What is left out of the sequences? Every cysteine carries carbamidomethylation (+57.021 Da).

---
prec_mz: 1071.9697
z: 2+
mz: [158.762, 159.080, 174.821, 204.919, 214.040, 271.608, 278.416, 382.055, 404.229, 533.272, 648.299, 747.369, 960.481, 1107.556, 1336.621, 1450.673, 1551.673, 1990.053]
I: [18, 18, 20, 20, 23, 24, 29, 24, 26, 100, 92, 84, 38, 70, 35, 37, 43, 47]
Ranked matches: {"GSNADFTNNDFNVVDEQTR": "99%"}
PTMs: none
Chemical formula: C88H131N27O36
Precursor error: -0.1 ppm
Bond coverage: 8 of 18
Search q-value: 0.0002
From protein: Regulator of chromosome condensation-like (LOC113502558, A0A7E5WGY3)
Protein positions: 377-395
Order not shown by the fragments: G1-T7, N9-D10, N12-V13, Q17-R19
Annotated peaks: y3 = 404.23 | y4 = 533.27 | y5 = 648.30 | y6 = 747.37 | y8 = 960.48 | y9 = 1107.56 | y11 = 1336.62 | y12 = 1450.67

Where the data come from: The study's record names Spodoptera frugiperda and Trichoplusia ni. Recorded for this sample: strain: High Five; material: cells; extract: tryptic peptides, high pH reversed-phase prefractionated; method: MaxQuant Andromeda peak list, HCD FTMS. The protein sample was treated with trypsin for digestion. Processing: isotope clusters collapsed and converted to charge 1; other peaks left as measured.